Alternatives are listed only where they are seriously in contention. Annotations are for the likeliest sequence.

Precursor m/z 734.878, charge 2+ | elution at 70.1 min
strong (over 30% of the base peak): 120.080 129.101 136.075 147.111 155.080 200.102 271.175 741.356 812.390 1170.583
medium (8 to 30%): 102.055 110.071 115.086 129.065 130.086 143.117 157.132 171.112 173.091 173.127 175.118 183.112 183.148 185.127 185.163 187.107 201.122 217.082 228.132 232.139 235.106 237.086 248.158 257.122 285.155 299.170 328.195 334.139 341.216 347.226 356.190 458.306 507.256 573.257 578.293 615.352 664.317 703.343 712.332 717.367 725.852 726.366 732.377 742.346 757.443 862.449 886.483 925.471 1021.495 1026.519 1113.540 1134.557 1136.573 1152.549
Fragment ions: 147.111 -> y1, 248.158 -> y2, 347.226 -> y3, 507.256 -> y4, 578.293 -> y5, 741.356 -> y6, 812.390 -> y7, 925.471 -> y8, 1026.519 -> y9, 1170.583 -> y11, 129.065 -> b2, 200.102 -> b3, 299.170 -> b4, 356.190 -> b5, 129.101 -> y1-H2O, 130.086 -> y1-NH3, 271.175 -> a4, 328.195 -> a5, 143.117 -> internal AV-CO, 157.132 -> internal LA-CO, 171.112 -> internal AV, 173.127 -> internal VT-CO, 183.112 -> internal VT-H2O, 185.127 -> internal LA, 201.122 -> internal VT, 228.132 -> internal GAV, 235.106 -> internal AY, 285.155 -> internal GAVG, 136.075 -> immonium Y
Likeliest peptide: AGAVGSTLAYAC(+57.02)VTK
Probability correct: 99%
Elemental formula: C63H105N17O21S
Calculated monoisotopic mass: 1467.7392 Da
Explained intensity: 62%
Backbone bonds with an ion: 13 of 14
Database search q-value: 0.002
Neutral mass: 1467.741 Da
Termini: one end was not made by the enzyme

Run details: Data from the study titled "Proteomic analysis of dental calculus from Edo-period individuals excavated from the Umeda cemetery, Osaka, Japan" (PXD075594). Sample details: organism: Homo sapiens; material: dental calculus (archaeological). Enzyme: trypsin. Acquisition: HCD on Q Exactive Plus.